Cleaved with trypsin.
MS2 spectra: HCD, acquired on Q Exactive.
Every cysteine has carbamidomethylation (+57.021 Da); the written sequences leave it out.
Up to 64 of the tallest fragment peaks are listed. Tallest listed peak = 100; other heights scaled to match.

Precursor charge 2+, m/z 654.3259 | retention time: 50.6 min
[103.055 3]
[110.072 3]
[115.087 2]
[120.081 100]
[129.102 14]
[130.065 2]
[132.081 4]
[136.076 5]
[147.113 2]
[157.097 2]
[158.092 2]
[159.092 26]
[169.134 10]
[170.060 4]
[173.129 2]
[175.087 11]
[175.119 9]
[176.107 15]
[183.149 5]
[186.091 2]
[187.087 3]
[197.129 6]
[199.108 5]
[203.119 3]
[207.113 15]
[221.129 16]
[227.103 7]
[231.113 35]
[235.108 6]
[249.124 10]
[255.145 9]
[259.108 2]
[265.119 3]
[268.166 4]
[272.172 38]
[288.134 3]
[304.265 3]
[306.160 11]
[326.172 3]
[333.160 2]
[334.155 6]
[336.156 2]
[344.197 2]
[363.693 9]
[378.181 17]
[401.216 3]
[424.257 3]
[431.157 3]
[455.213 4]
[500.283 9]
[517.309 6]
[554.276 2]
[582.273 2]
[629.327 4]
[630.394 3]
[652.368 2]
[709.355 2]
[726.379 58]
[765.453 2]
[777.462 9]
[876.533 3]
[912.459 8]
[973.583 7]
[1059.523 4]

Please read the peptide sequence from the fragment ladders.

The 2+ precursor at m/z 654.3259 corresponds to a neutral mass of 1306.637 Da.

In the y series, reading runs from the C-terminus and begins at water plus a proton (19.018):
y1 175.119: +156.101 = R
y2 272.172: +97.053 = P
y3 401.216: +129.044 = E
y4 500.283: +99.067 = V
y5 629.327: +129.044 = E
y6 726.379: +97.052 = P
y7 912.459: +186.080 = W
y8 1059.523: +147.064 = F
From the last y ion to the intact peptide (MH+): 248.12 = a gap consistent with F + T

b fragments, read from the N-terminus, starting with one proton (1.007):
b2 249.124: +248.117 = a gap consistent with F + T
b4 582.273: +333.149 = a gap consistent with F + W

From these steps alone: <248.117>FWPEVEPR.

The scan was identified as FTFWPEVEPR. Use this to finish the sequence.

248.117: FT, 248.116 by calculation
The peptide's calculated mass is 1306.635 Da.

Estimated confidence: near certain, 99%
Fragment assignments: 175.119 y1 +R | 272.172 y2 +P | 401.216 y3 +E | 500.283 y4 +V | 629.327 y5 +E | 726.379 y6 +P | 363.693 y6 2+ | 912.459 y7 +W | 1059.523 y8 +F | 249.124 b2 +FT | 582.273 b4 +FW | 158.092 y1-NH3 | 255.145 y2-NH3 | 306.160 y5-H2O 2+ | 709.355 y6-NH3 | 231.113 b2-H2O | 378.181 b3-H2O | 221.129 a2 | 554.276 a4 | 199.108 internal PE-CO | 227.103 internal PE | 326.172 internal PEV | 334.155 internal FW | 455.213 internal PEVE | 120.081 Imm-F | 159.092 Imm-W